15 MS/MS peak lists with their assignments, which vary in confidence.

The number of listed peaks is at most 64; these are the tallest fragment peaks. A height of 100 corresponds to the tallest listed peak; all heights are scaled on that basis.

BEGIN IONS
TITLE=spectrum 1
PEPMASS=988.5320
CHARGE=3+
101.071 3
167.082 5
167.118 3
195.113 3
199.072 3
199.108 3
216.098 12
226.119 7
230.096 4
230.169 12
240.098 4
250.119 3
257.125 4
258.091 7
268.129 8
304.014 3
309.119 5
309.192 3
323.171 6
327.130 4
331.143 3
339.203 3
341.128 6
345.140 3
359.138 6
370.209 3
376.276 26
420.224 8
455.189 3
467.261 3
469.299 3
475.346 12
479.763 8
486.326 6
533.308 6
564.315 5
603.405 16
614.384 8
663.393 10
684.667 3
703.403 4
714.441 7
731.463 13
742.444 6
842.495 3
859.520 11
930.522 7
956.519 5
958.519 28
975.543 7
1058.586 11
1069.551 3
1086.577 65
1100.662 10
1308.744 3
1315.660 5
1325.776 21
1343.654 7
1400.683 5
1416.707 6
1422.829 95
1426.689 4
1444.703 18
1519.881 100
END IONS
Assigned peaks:
* 101.071 = Q immonium
* 167.118 = int. PP-CO
* 195.113 = int. PP
* 199.072 = b2-H2O
* 199.108 = int. TP
* 216.098 = int. SQ
* 226.119 = int. QP
* 230.096 = int. PC[Carbamidomethyl]-CO
* 230.169 = tag ion
* 257.125 = int. QQ
* 258.091 = int. PC[Carbamidomethyl]
* 323.171 = int. PPQ
* 327.130 = b3-H2O
* 339.203 = int. PQL
* 341.128 = int. PC[Carbamidomethyl]T-H2O
* 345.140 = b3
* 359.138 = int. PC[Carbamidomethyl]T
* 370.209 = int. QLQ
* 376.276 = y1
* 420.224 = int. PPPQ
* 455.189 = b4-H2O
* 467.261 = int. PQLQ
* 475.346 = y2
* 479.763 = b6++
* 486.326 = int. QK[TMT6plex]
* 533.308 = int. PPPQL
* 564.315 = int. PPQLQ
* 603.405 = y3
* 614.384 = int. QQK[TMT6plex]
* 663.393 = y9++
* 703.403 = y10-NH3++
* 714.441 = y4-NH3
* 731.463 = y4
* 742.444 = int. QQQK[TMT6plex]
* 842.495 = y5-NH3
* 859.520 = y5
* 930.522 = a6
* 958.519 = b6
* 1058.586 = a7
* 1069.551 = b7-NH3
* 1086.577 = b7
* 1100.662 = y7
* 1308.744 = y9-NH3
* 1315.660 = a9
* 1325.776 = y9
* 1343.654 = b9
* 1416.707 = a10
* 1422.829 = y10
* 1426.689 = b10-H2O
* 1444.703 = b10
* 1519.881 = y11
Top hit: [Acetyl]-SSQQQK[TMT6plex]QPC[Carbamidomethyl]TPPPQLQQQQVK[TMT6plex]
Conf.: very high
Elemental formula: C121[13C]8H213N35[15N]2O40S
Calculated mass: 2962.5700 Da
Protein's organism: Homo sapiens

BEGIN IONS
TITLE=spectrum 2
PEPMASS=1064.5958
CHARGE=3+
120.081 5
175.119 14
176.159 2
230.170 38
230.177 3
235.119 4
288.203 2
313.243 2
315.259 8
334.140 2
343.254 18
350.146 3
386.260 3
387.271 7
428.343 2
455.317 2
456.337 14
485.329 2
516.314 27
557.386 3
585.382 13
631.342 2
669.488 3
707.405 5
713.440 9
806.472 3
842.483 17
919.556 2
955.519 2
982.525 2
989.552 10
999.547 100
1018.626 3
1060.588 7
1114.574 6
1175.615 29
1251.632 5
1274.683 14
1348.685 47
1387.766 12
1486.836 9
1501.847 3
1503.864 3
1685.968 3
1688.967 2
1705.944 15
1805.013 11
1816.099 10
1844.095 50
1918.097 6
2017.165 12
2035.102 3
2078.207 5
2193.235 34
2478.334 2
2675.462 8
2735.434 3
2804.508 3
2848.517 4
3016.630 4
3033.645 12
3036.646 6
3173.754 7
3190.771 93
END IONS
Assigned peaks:
* 120.081 = F immonium
* 175.119 = y1
* 230.170 = tag ion
* 235.119 = int. PH
* 288.203 = y2
* 315.259 = a1
* 334.140 = int. FAD
* 343.254 = b1
* 350.146 = int. PHD
* 387.271 = y3
* 428.343 = a2
* 455.317 = int. K[TMT6plex]P
* 456.337 = b2
* 516.314 = y4
* 557.386 = a3
* 585.382 = b3
* 631.342 = y5
* 669.488 = int. VIVK[TMT6plex]
* 707.405 = int. K[TMT6plex]PHD
* 713.440 = b4
* 842.483 = b5
* 982.525 = y9-NH3
* 989.552 = b6
* 999.547 = y9
* 1060.588 = b7
* 1114.574 = y10
* 1175.615 = b8
* 1251.632 = y11
* 1274.683 = b9
* 1348.685 = y12
* 1387.766 = b10
* 1486.836 = b11
* 1705.944 = y13
* 1805.013 = y14
* 1816.099 = a12
* 1844.095 = b12
* 1918.097 = y15
* 2017.165 = y16
* 2078.207 = b14
* 2193.235 = b15
Top hit: [TMT6plex]-LLEQEFADVIVK[TMT6plex]PHDPATVDEVLR
Conf.: very high
Elemental formula: C139[13C]8H237N33[15N]2O43
Calculated mass: 3190.7644 Da
Protein's organism: Homo sapiens

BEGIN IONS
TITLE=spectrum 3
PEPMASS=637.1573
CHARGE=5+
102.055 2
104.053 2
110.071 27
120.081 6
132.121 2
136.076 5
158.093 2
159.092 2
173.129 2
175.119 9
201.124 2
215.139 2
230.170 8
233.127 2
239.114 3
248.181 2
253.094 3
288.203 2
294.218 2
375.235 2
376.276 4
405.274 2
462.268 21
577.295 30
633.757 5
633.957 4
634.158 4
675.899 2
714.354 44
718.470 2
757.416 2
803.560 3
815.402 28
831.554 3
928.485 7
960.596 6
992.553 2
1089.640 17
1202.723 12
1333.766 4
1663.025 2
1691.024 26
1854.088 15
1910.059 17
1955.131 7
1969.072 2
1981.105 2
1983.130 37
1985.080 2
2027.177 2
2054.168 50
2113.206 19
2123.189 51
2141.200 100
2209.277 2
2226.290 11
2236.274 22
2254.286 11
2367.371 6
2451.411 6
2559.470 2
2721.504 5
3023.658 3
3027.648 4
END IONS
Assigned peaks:
* 102.055 = E immonium
* 104.053 = M immonium
* 110.071 = H immonium
* 136.076 = Y immonium
* 158.093 = y1-NH3
* 173.129 = int. SI-CO
* 175.119 = y1
* 201.124 = int. SI
* 215.139 = int. LT
* 230.170 = tag ion
* 239.114 = int. TH
* 253.094 = int. HD
* 288.203 = y2
* 294.218 = b1++
* 375.235 = y3
* 462.268 = y4
* 577.295 = y5
* 633.757 = p-NH3^5
* 633.957 = p-NH3^5 M+1
* 634.158 = p-NH3^5 M+2
* 714.354 = y6
* 718.470 = b2
* 803.560 = a3
* 815.402 = y7
* 831.554 = b3
* 928.485 = y8
* 960.596 = b4
* 1089.640 = b5
* 1202.723 = b6
* 1333.766 = b7
* 1663.025 = a8
* 1691.024 = b8
* 1854.088 = b9
* 1955.131 = a10
* 1983.130 = b10
* 2054.168 = b11
* 2113.206 = a12
* 2123.189 = b12-H2O
* 2141.200 = b12
* 2226.290 = a13
* 2236.274 = b13-H2O
* 2254.286 = b13
* 2367.371 = b14
Top hit: [TMT6plex]-K[TMT6plex]MLEEIMK[TMT6plex]YEASILTHDSSIR
Conf.: very high
Elemental formula: C132[13C]12H240N31[15N]3O41S2
Calculated mass: 3180.7495 Da
Protein's organism: Homo sapiens

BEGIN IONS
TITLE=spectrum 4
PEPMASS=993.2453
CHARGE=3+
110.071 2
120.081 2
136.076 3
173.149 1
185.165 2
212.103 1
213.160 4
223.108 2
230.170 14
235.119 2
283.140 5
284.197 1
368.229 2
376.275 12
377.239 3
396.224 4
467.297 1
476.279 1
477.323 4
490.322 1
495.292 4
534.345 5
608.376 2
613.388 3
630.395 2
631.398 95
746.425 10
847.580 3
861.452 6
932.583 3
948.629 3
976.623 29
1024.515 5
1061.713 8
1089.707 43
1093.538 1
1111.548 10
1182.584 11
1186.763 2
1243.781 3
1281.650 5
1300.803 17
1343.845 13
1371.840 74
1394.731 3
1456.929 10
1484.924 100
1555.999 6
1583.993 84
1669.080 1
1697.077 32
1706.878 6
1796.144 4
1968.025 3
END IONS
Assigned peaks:
* 120.081 = F immonium
* 136.076 = Y immonium
* 185.165 = int. LV-CO
* 212.103 = int. PGG
* 213.160 = int. LV
* 230.170 = tag ion
* 283.140 = int. PGGA
* 284.197 = int. ALV
* 376.275 = y1
* 377.239 = b1
* 396.224 = int. PGGAL
* 477.323 = y2
* 490.322 = b2
* 495.292 = int. PGGALV
* 534.345 = y3
* 613.388 = y4-H2O
* 631.398 = y4
* 746.425 = y5
* 847.580 = b3
* 861.452 = y6
* 948.629 = a4
* 976.623 = b4
* 1024.515 = y7
* 1061.713 = a5
* 1089.707 = b5
* 1093.538 = y8-H2O
* 1111.548 = y8
* 1182.584 = y9
* 1186.763 = b6
* 1243.781 = b7
* 1281.650 = y10
* 1300.803 = b8
* 1343.845 = a9
* 1371.840 = b9
* 1394.731 = y11
* 1456.929 = a10
* 1484.924 = b10
* 1555.999 = a11
* 1583.993 = b11
* 1669.080 = a12
* 1697.077 = b12
* 1796.144 = b13
Top hit: [TMT6plex]-FLK[TMT6plex]EIPGGALVLVASYDDPGTK[TMT6plex]
Conf.: very high
Elemental formula: C130[13C]12H228N27[15N]3O38
Calculated mass: 2976.7144 Da
Protein's organism: Homo sapiens

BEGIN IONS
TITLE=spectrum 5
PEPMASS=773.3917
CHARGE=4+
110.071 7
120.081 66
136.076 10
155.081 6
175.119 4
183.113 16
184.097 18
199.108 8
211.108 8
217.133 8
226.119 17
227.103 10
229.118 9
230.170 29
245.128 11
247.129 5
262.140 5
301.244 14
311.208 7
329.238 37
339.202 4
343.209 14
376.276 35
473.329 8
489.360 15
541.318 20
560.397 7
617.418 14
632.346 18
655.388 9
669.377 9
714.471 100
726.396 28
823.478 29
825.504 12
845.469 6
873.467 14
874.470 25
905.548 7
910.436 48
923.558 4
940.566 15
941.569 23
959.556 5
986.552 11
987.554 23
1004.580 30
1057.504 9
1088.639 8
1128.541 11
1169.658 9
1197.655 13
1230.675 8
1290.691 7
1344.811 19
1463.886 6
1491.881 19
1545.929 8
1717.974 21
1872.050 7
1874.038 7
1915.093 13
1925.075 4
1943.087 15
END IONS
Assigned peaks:
* 120.081 = F immonium
* 136.076 = Y immonium
* 175.119 = y1
* 230.170 = tag ion
* 339.202 = int. QIP
* 343.209 = y3
* 632.346 = b4
* 655.388 = y6
* 823.478 = y8
* 910.436 = b6
* 1057.504 = b7
* 1128.541 = b8
* 1290.691 = y12
Top hit: [TMT6plex]-SVTDYDFAPFLNNSPQQNPAAQIPAR
Conf.: high
Elemental formula: C135[13C]4H209N36[15N]O43
Calculated mass: 3089.5410 Da
Protein's organism: Homo sapiens

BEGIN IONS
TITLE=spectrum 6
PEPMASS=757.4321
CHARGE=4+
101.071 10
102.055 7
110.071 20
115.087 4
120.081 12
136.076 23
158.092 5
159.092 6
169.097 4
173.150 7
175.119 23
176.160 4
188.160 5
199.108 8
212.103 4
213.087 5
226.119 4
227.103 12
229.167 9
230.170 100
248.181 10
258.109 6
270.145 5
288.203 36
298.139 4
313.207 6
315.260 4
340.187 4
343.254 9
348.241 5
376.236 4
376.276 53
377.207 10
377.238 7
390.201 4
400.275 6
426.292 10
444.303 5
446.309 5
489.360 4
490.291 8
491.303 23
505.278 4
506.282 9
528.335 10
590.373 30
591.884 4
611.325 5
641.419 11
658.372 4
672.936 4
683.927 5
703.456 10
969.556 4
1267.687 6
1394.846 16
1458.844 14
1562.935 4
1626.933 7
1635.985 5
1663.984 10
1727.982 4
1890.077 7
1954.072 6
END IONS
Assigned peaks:
* 101.071 = Q immonium
* 102.055 = E immonium
* 212.103 = int. PGG
* 230.170 = tag ion
* 270.145 = int. PAT
* 340.187 = int. PEI
* 376.276 = y1
* 377.207 = b1
* 426.292 = b2-CH4SO
* 490.291 = b2
* 491.303 = y2
* 590.373 = y3
* 703.456 = y4
* 1394.846 = b10-CH4SO
* 1458.844 = b10
* 1562.935 = b12-CH4SO
* 1626.933 = b12
* 1663.984 = b13-CH4SO
* 1727.982 = b13
* 1890.077 = b15-CH4SO
* 1954.072 = b15
Top hit: [TMT6plex]-M[Oxidation]IPGGLSEAK[TMT6plex]PATPEIQEIVDK[TMT6plex]
Conf.: high
Elemental formula: C126[13C]12H231N28[15N]3O41S
Calculated mass: 3025.6978 Da
Protein's organism: Homo sapiens

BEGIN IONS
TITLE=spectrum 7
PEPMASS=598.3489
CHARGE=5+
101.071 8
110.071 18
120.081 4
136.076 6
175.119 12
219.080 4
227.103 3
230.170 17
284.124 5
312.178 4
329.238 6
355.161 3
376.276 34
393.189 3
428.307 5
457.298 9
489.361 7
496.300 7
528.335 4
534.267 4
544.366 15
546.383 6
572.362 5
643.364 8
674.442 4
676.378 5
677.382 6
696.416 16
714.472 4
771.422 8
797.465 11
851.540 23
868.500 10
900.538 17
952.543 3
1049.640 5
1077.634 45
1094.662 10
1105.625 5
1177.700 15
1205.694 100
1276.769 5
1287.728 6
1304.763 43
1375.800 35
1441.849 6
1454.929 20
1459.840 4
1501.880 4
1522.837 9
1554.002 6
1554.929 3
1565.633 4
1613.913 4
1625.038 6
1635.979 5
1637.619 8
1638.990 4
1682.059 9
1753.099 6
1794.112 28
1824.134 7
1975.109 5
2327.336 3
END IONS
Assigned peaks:
* 101.071 = Q immonium
* 110.071 = H immonium
* 230.170 = tag ion
* 329.238 = b1
* 376.276 = y1
* 457.298 = b2
* 489.361 = y2
* 528.335 = b3
* 546.383 = y3
* 643.364 = b4
* 674.442 = y5
* 771.422 = b5
* 900.538 = y7
* 1441.849 = b9
* 1554.929 = b10
* 1975.109 = b14
* 2327.336 = y18-H2O
Top hit: [TMT6plex]-VQADQVDVK[TMT6plex]LPEGHLPEGAGLK[TMT6plex]
Conf.: very high
Elemental formula: C125[13C]12H226N31[15N]3O39
Calculated mass: 2986.7060 Da
Protein's organism: Homo sapiens

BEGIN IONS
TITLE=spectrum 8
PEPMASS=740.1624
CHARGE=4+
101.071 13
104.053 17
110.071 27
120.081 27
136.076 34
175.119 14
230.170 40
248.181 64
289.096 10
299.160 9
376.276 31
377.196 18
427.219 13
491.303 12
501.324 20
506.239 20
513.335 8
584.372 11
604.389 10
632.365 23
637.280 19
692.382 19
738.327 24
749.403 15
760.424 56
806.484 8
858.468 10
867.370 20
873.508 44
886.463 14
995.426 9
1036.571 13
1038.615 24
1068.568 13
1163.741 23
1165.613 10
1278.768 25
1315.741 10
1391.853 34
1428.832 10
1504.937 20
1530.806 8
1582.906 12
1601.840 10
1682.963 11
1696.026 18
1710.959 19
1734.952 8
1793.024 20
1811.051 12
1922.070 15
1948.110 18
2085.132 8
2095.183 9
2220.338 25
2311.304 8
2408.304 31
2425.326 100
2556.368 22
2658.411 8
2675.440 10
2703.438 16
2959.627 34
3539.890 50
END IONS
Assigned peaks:
* 101.071 = Q immonium
* 104.053 = M immonium
* 136.076 = Y immonium
* 230.170 = tag ion
* 376.276 = y1
* 491.303 = y2
* 501.324 = b3
* 604.389 = y3
* 632.365 = b4
* 760.424 = b5
* 806.484 = y5
* 873.508 = b6
* 1036.571 = b7
* 1163.741 = y6
* 1165.613 = b8
* 1278.768 = y7
* 1391.853 = y8
* 1504.937 = y9
* 1793.024 = y11
* 1922.070 = y12
* 2085.132 = y13
Top hit: [TMT6plex]-VTAMQLYEC[Carbamidomethyl]QLIDK[TMT6plex]TTLDK[TMT6plex]
Conf.: very high
Elemental formula: C122[13C]12H224N27[15N]3O39S2
Calculated mass: 2956.6222 Da
Protein's organism: Homo sapiens

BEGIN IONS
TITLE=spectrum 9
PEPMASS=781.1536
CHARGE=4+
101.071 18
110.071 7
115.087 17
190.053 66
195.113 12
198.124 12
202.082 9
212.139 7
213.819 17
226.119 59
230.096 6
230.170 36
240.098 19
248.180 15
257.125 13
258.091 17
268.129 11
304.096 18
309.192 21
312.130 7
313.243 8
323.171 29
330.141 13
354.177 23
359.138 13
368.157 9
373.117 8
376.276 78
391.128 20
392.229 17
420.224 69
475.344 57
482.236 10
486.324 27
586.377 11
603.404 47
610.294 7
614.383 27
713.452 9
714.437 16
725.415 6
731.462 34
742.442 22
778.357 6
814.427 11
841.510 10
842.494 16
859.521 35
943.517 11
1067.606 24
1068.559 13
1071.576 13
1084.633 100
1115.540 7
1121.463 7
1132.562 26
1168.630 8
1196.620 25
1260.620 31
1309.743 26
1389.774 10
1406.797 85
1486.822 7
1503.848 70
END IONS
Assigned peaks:
* 101.071 = Q immonium
* 190.053 = b1
* 195.113 = int. PP
* 198.124 = int. QP-CO
* 202.082 = int. NS
* 226.119 = int. QP
* 230.096 = int. PC[Carbamidomethyl]-CO
* 230.170 = tag ion
* 240.098 = b2-CH4SO
* 257.125 = int. QQ
* 258.091 = int. PC[Carbamidomethyl]
* 304.096 = b2
* 312.130 = int. NSQ-H2O
* 323.171 = int. PPQ
* 330.141 = int. NSQ
* 354.177 = int. QPQ
* 359.138 = int. PC[Carbamidomethyl]T
* 373.117 = b3-H2O
* 376.276 = y1
* 391.128 = b3
* 420.224 = int. PPPQ
* 475.344 = y2
* 482.236 = int. QPQQ
* 486.324 = int. QK[TMT6plex]
* 586.377 = y3-NH3
* 603.404 = y3
* 610.294 = int. PQQQQ
* 614.383 = int. QQK[TMT6plex]
* 713.452 = y4-H2O
* 714.437 = y4-NH3
* 731.462 = y4
* 742.442 = int. QQQK[TMT6plex]
* 842.494 = y5-NH3
* 859.521 = y5
* 1067.606 = y7-NH3
* 1068.559 = b7-CH4SO
* 1084.633 = y7
* 1115.540 = b7-NH3
* 1132.562 = b7
* 1196.620 = b8-CH4SO
* 1260.620 = b8
* 1309.743 = y9
* 1389.774 = y10-NH3
* 1406.797 = y10
* 1486.822 = y11-NH3
* 1503.848 = y11
Top hit: [Acetyl]-M[Oxidation]NSQQQK[TMT6plex]QPC[Carbamidomethyl]TPPPQPQQQQVK[TMT6plex]
Conf.: very high
Elemental formula: C126[13C]8H219N37[15N]2O42S2
Calculated mass: 3120.5850 Da
Protein's organism: Homo sapiens

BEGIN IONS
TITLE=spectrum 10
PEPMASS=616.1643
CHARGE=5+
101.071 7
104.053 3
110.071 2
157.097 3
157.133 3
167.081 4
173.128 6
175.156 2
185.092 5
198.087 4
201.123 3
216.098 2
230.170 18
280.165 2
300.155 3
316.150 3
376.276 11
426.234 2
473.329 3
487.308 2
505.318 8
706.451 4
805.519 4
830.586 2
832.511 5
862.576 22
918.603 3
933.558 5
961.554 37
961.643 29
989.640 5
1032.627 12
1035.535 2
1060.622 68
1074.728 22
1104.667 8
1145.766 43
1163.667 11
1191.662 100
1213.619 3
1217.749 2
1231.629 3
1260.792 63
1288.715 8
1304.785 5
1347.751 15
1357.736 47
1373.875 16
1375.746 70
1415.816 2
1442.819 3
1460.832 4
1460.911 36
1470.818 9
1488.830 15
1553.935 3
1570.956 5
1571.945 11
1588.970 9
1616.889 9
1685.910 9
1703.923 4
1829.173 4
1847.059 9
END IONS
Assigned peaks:
* 101.071 = Q immonium
* 104.053 = M immonium
* 157.097 = int. PS-CO
* 167.081 = int. PS-H2O
* 173.128 = int. SI-CO
* 185.092 = int. PS
* 198.087 = int. QS-H2O
* 201.123 = int. SI
* 216.098 = int. QS
* 230.170 = tag ion
* 300.155 = int. LDA
* 316.150 = int. SLD
* 376.276 = y1
* 426.234 = int. PSIQ
* 487.308 = y2-H2O
* 505.318 = y2
* 832.511 = b3
* 862.576 = y3
* 933.558 = a4
* 961.554 = b4
* 961.643 = y4
* 1032.627 = a5
* 1060.622 = b5
* 1074.728 = y5
* 1145.766 = y6
* 1163.667 = a6
* 1191.662 = b6
* 1260.792 = y7
* 1288.715 = b7
* 1347.751 = a8
* 1357.736 = b8-H2O
* 1373.875 = y8
* 1375.746 = b8
* 1460.832 = a9
* 1460.911 = y9
* 1470.818 = b9-H2O
* 1488.830 = b9
* 1570.956 = y10-H2O
* 1571.945 = y10-NH3
* 1588.970 = y10
* 1616.889 = b10
* 1685.910 = b11-H2O
* 1703.923 = b11
Top hit: [TMT6plex]-MNK[TMT6plex]EVMPSIQSLDALVK[TMT6plex]EK[TMT6plex]
Conf.: very high
Elemental formula: C125[13C]16H242N28[15N]4O38S2
Calculated mass: 3075.7847 Da
Protein's organism: Homo sapiens

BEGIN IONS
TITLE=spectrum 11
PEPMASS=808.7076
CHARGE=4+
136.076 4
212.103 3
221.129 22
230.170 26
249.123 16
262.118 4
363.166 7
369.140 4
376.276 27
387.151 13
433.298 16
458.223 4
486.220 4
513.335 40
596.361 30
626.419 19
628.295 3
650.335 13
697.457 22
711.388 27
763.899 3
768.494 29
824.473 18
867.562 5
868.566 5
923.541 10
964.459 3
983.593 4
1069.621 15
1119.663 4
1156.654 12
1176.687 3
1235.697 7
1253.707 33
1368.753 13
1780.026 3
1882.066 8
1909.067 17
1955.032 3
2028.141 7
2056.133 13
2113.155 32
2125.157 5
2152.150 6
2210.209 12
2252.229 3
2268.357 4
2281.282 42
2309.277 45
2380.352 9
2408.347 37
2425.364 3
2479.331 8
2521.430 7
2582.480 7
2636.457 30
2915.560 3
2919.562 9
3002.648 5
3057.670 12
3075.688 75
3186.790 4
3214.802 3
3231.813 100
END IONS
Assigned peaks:
* 136.076 = Y immonium
* 230.170 = tag ion
* 376.276 = y1
* 433.298 = y2
* 596.361 = y3
* 650.335 = b4
* 711.388 = y4
* 824.473 = y5
* 923.541 = y6
* 964.459 = b7
* 1119.663 = y8
* 1176.687 = y9
* 1780.026 = b10
* 1909.067 = b11
* 2028.141 = a12
* 2056.133 = b12
* 2113.155 = b13
* 2210.209 = b14
* 2268.357 = y14
* 2281.282 = a15
* 2309.277 = b15
* 2380.352 = a16
* 2408.347 = b16
* 2521.430 = b17
* 2582.480 = y17
* 2636.457 = b18
* 3231.813 = p
Top hit: [TMT6plex]-GTFDNAETK[TMT6plex]K[TMT6plex]EFGPVVIDYGK[TMT6plex]
Conf.: very high
Elemental formula: C137[13C]16H239N29[15N]4O42
Calculated mass: 3230.7999 Da
Protein's organism: Homo sapiens

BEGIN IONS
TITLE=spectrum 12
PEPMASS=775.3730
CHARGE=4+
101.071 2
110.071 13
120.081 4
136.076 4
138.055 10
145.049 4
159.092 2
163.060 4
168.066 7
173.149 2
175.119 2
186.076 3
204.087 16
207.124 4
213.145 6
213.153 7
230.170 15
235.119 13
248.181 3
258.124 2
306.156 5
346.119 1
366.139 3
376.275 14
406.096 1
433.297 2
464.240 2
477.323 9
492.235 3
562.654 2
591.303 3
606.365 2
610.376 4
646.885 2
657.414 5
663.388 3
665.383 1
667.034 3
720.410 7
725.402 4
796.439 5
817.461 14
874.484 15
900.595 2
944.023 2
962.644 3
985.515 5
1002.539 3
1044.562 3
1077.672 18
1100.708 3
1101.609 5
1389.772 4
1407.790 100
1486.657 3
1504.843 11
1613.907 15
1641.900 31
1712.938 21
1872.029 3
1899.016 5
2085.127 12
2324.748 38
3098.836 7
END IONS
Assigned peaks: none
Top hit: no peptide assigned

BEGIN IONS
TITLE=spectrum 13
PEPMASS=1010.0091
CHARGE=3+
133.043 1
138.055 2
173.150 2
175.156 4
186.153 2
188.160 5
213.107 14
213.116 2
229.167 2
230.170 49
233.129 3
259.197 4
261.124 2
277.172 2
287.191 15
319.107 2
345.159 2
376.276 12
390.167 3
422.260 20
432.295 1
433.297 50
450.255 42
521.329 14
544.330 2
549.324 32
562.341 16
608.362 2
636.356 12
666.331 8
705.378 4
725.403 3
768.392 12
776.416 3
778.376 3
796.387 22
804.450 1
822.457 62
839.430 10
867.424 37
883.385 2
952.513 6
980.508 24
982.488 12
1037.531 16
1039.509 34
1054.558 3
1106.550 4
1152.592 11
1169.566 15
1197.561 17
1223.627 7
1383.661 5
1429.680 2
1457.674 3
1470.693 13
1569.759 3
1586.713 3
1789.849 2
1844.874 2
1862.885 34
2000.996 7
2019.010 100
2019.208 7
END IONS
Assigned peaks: none
Top hit: unknown

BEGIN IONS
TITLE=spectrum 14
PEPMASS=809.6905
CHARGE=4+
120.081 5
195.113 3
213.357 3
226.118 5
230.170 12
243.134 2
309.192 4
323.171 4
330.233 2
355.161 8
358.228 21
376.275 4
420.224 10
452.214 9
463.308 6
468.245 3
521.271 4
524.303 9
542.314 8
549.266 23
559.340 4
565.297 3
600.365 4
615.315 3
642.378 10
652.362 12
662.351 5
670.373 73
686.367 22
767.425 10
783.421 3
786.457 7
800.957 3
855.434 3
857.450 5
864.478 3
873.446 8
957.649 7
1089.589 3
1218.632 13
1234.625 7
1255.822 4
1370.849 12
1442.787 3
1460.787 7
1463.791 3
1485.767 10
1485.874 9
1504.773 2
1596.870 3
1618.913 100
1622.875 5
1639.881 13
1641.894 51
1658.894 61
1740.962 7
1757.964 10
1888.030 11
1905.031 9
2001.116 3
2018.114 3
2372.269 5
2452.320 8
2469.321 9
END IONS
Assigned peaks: none
Top hit: none found

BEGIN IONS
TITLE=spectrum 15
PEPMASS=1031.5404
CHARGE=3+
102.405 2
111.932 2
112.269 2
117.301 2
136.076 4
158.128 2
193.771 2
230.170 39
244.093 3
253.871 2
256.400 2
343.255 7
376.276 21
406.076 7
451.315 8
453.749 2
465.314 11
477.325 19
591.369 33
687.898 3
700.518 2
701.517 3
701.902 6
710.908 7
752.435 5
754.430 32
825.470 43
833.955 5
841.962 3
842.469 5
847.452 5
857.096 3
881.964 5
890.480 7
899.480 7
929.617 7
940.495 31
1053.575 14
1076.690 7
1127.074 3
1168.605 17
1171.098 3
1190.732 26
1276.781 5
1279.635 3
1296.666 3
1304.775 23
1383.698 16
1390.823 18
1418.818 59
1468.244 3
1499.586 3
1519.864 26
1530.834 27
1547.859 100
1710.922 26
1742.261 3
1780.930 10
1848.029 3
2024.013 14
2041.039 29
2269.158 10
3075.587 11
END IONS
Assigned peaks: none
Top hit: no peptide assigned

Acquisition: Organism: Homo sapiens. Proteolysis was carried out with trypsin. Data were collected on Q Exactive HF-X. Fragments with a clear isotope pattern were recalculated as singly charged ions.